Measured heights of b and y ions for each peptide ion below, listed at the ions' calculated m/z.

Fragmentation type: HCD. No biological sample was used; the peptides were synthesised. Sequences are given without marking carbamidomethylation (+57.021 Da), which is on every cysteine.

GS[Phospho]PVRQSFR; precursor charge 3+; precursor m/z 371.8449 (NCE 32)
175.12	340	y1
225.03	20	b2
322.19	100	y2
347.19	290	y5^2
396.73	999	y6^2
409.22	170	y3
445.25	579	y7^2
537.28	130	y4

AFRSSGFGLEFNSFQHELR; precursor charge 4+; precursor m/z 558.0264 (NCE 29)
175.12	90	y1
288.20	150	y2
341.69	20	y5^2
405.70	80	b8^2
415.22	40	y6^2
417.25	130	y3
458.74	220	y7^2
462.25	90	b4
515.76	400	y8^2
554.30	280	y4
589.29	759	y9^2
606.30	360	b6
653.81	949	y10^2
671.00	30	y17^3
682.36	210	y5
710.35	170	y11^2
738.87	400	y12^2
753.37	280	b7
810.39	999	b8
812.40	100	y13^2
829.43	130	y6
916.46	180	y7
923.47	200	b9
1030.51	110	y8
1052.52	80	b10

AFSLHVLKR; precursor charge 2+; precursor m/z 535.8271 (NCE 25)
175.12	609	y1
219.11	240	b2
303.21	140	y2
306.14	260	b3
326.72	250	y5^2
383.26	190	y6^2
416.30	250	y3
419.23	40	b4
426.77	999	y7^2
500.31	330	y8^2
515.37	509	y4
556.29	250	b5
652.43	729	y5
655.36	200	b6
765.51	180	y6
768.44	130	b7
852.54	519	y7
896.54	310	b8

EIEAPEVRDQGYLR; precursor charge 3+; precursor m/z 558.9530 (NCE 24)
243.13	40	b2
372.18	20	b3
454.24	20	y7^2
503.78	60	y8^2
568.30	30	y9^2
616.82	999	y10^2
636.35	10	y5
652.34	260	y11^2
716.86	440	y12^2

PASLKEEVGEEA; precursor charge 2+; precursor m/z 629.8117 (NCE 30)
169.10	999	b2
219.10	479	y2
256.13	395	b3
348.14	83	y3
369.21	229	b4
378.20	62	b7^2
405.16	166	y4
427.73	146	b8^2
456.25	146	b9^2
497.31	187	b5
504.23	104	y5
520.77	833	b10^2
585.29	937	b11^2
626.35	187	b6
755.39	479	b7
854.46	812	b8
890.41	229	y8
911.48	354	b9
1003.49	104	y9
1040.53	916	b10
1090.53	603	y10
1161.56	291	y11

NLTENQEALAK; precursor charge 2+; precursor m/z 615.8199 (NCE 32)
147.11	160	y1
218.15	250	y2
228.13	509	b2
329.18	110	b3
330.19	10	y6^2
331.23	160	y3
387.21	10	y7^2
402.27	240	y4
458.22	10	b4
502.26	40	y9^2
531.31	150	y5
659.37	110	y6
773.42	390	y7
902.46	400	y8
1003.51	999	y9
1013.49	30	b9